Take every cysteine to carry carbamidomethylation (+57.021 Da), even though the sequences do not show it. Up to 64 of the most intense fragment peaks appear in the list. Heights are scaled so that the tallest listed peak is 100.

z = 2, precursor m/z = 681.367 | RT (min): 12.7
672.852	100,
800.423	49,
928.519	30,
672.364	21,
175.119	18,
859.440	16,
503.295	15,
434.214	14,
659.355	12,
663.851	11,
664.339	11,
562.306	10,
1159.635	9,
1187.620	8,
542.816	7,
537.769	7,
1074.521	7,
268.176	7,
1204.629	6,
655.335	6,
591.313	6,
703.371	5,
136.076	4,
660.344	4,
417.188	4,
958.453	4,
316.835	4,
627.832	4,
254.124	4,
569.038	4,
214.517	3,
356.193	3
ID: YNRKPAETNLR (99%)
Formula: C58H96N20O18; Share of listed intensity explained: 81%; Bond coverage: 7 of 10; Measured neutral mass: 1360.719 Da; Order taken from the database: Y1-N2, A6-E7, T8-N9
What each peak is:
136.076,imm. Y
175.119,y1+
417.188,b3-NH3+
434.214,b3+
503.295,y4+
537.769,b9++
542.816,y9++
562.306,b4+
591.313,y10-NH3++
659.355,b5+
672.364,precursor-H2O++
672.852,precursor-NH3++
703.371,y6+
800.423,y7+
859.440,b7+
928.519,y8+
1074.521,b9+
1187.620,b10+

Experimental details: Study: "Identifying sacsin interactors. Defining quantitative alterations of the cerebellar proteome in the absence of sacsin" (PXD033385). Species in the dataset: Homo sapiens and Mus musculus. Sample conditions: strain: C57BL/6; material: cerebellum; genotype: wild type; extract: whole tissue lysate (8 M urea); method: Orbitrap Exploris 480. Cleavage enzyme: trypsin. Ion dissociation was performed by HCD.